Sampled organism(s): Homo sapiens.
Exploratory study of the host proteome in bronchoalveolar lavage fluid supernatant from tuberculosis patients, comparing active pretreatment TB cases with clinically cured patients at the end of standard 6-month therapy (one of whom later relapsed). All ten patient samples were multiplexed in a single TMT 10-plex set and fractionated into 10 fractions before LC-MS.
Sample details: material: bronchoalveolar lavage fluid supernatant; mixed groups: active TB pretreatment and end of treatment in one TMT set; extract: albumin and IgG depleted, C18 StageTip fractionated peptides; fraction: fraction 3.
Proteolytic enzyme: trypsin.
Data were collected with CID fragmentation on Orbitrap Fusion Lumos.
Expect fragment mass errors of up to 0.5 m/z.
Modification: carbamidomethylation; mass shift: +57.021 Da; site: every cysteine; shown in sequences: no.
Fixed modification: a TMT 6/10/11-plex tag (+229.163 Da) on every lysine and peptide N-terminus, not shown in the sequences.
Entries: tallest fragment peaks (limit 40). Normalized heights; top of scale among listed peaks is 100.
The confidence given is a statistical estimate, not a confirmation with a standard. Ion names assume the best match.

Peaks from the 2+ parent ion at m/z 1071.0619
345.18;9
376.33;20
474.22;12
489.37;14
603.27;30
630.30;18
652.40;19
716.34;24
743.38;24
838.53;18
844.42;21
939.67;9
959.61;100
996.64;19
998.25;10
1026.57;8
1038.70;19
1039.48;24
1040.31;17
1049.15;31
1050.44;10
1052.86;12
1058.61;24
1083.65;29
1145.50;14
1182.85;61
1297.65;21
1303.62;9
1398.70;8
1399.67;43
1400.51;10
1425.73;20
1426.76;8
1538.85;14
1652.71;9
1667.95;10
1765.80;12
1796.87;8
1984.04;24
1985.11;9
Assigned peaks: {"y1": 376.33, "y2": 489.37, "y3": 652.40, "y4": 838.53, "y5": 939.67, "y6": 996.64, "y7": 1083.65, "y8": 1182.85, "y9": 1297.65, "y10": 1425.73, "y11": 1538.85, "y12": 1667.95, "y13": 1796.87, "b1": 345.18, "b2": 474.22, "b3": 603.27, "b4": 716.34, "b5": 844.42, "b6": 959.61, "b7": 1058.61, "b8": 1145.50, "b10": 1303.62, "b12": 1652.71, "b13": 1765.80, "y10 isotope": 1426.76}
Sequence: DEEIQDVSGTWYLK
Estimated confidence: 0.99
PTMs: only the fixed ones
Elemental formula: C91[13C]8H151N19[15N]2O31
Calculated monoisotopic mass: 2140.1094 Da
Precursor mass error: -0.1 ppm
Cleavages seen: 13 of 13
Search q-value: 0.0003
Order not shown by the fragments: none